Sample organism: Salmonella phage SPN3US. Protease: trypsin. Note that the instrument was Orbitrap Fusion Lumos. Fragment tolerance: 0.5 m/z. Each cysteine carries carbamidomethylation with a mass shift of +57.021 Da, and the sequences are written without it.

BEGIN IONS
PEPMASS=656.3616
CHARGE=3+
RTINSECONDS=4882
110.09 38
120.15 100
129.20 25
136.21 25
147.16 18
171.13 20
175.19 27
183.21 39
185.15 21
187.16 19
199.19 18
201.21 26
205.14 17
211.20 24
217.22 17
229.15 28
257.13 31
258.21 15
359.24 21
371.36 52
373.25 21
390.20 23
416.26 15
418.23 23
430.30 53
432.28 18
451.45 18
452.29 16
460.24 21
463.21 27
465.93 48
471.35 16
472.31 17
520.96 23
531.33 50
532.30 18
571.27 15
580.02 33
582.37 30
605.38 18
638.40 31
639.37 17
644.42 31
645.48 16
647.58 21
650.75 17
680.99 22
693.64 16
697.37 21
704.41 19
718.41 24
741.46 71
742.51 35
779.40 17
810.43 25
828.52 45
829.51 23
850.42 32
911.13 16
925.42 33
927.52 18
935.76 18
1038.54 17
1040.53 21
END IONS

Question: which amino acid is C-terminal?
That is arginine (R).

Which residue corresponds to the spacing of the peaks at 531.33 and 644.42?
The two peaks differ by 113.09; this matches leucine or isoleucine (L/I), residue mass 113.08.

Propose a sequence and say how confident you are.
FGNAVTHLEAVSPLATLAR
Probability: 0.99
Could also be: -

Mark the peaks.
H immonium at 110.09; F immonium at 120.15; y1 at 175.19; b2 at 205.14; y2-NH3 at 229.15; y3 at 359.24; y7++ at 371.36; b4 at 390.20; y4 at 460.24; b10++ at 520.96; y5 at 531.33; y5 13C at 532.30; y6 at 644.42; y6 13C at 645.48; y7 at 741.46; y7 13C at 742.51; y8 at 828.52; y8 13C at 829.51; y9 at 927.52; b10 at 1040.53